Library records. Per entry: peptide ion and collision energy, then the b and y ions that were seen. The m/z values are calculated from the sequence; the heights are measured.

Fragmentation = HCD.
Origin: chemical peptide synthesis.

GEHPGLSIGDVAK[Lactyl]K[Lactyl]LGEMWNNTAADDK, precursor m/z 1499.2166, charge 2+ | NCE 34
147.113 32 y1
262.140 69 y2
324.130 77 b3
377.167 58 y3
448.204 57 y4
519.241 59 y5
591.289 44 b6
620.289 47 y6
678.321 24 b7
734.332 31 y7
963.453 100 b10
1034.454 32 y9
1133.559 43 b12
1165.494 36 y10

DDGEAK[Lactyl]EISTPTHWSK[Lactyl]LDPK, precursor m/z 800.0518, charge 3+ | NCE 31
147.113 20 y1
180.100 1 y3^2+
231.061 19 b2
244.166 100 y2
288.083 15 b3
359.193 3 y3
417.125 11 b4
488.162 3 b5
541.785 5 y8^2+
592.309 1 y9^2+
608.272 6 b11^2+
640.835 8 y10^2+
672.393 2 y5
688.278 1 b6
691.359 6 y11^2+
727.326 1 b13^2+
734.875 7 y12^2+
791.417 8 y13^2+
817.321 3 b7
855.938 20 y14^2+
930.405 1 b8
945.504 2 y7
955.997 6 y15^2+
991.515 1 y16^2+
1017.437 2 b9
1056.036 4 y17^2+
1082.563 2 y8
1084.547 13 y18^2+
1126.521 1 b19^2+
1280.663 7 y10
1381.711 3 y11
1468.743 7 y12

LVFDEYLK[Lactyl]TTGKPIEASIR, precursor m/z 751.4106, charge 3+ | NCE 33
175.119 49 y1
213.160 60 b2
288.203 6 y2
375.235 9 y3
446.272 24 y4
575.315 17 y5
586.835 12 y11^2+
686.893 39 y12^2+
688.399 6 y6
734.390 36 b12^2+
743.435 36 y13^2+
785.452 100 y7
824.967 23 y14^2+
889.488 16 y15^2+
913.547 12 y8
947.002 47 y16^2+
970.568 54 y9
1020.536 85 y17^2+
1070.070 9 y18^2+
1071.616 48 y10
1172.663 93 y11
1372.779 36 y12
1485.864 13 y13
1648.927 6 y14

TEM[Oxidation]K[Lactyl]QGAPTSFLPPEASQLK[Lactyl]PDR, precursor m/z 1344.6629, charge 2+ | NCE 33
175.119 11 y1
378.133 6 b3
387.199 21 y3
578.249 6 b4
587.315 6 y4
706.308 8 b5
763.329 4 b6
828.457 4 y6
834.366 9 b7
915.489 4 y7
986.527 7 y8
1212.622 11 y10
1309.675 100 y11
1422.759 9 y12
1569.827 7 y13
1656.859 5 y14
1854.960 26 y16
1983.018 7 y18

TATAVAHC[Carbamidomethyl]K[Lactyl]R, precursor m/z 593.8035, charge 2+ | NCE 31
173.092 100 b2
175.119 48 y1
274.140 60 b3
345.177 39 b4
375.235 10 y2
444.245 29 b5
652.341 5 b7

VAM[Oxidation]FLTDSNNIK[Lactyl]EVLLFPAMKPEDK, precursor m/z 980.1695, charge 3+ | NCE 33
147.113 5 y1
171.113 17 b2
262.140 12 y2
318.148 36 b3
391.182 2 y3
458.234 12 y8^2+
465.217 12 b4
488.235 64 y4
531.768 4 y9^2+
578.301 9 b5
588.310 2 y10^2+
616.330 18 y5
679.348 3 b6
711.850 3 b12^2+
747.371 8 y6
776.372 3 b13^2+
794.375 5 b7
818.408 8 y7
881.407 2 b8
915.460 100 y8
995.450 2 b9
1062.529 53 y9
1073.067 3 y18^2+
1109.493 8 b10
1130.580 3 y19^2+
1175.613 32 y10
1181.104 7 y20^2+
1222.577 14 b11
1237.646 4 y21^2+
1288.697 28 y11
1387.765 13 y12
1516.808 14 y13
1716.924 14 y14
1830.008 2 y15

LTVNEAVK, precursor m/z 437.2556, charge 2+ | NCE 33
147.113 27 y1
215.139 42 b2
246.181 21 y2
314.207 1 b3
317.218 29 y3
330.190 1 y6^2+
380.714 1 y7^2+
428.250 9 b4
446.261 19 y4
557.293 1 b5
560.304 57 y5
659.372 100 y6
760.420 95 y7

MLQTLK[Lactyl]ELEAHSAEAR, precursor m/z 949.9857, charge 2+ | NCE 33
175.119 99 y1
246.156 32 y2
373.190 21 b3
474.238 18 b4
533.268 37 y5
670.327 29 y6
713.370 21 y12^2+
741.364 58 y7
870.406 41 y8
983.490 59 y9
1112.533 100 y10
1312.649 95 y11
1425.733 38 y12
1526.781 47 y13

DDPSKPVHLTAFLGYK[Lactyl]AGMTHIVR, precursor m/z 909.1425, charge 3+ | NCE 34
175.119 68 y1
274.187 10 y2
313.193 32 y5^2+
328.114 10 b3
387.271 10 y3
438.714 10 b8^2+
524.330 14 y4
581.299 20 b11^2+
624.332 8 y10^2+
625.378 13 y5
654.833 12 b12^2+
739.886 8 b14^2+
813.440 80 y7
876.421 14 b8
884.477 100 y8
1084.593 40 y9
1247.656 21 y10
1304.678 66 y11
1305.697 69 y23^2+
1308.658 10 b12
1417.762 17 y12
1564.830 12 y13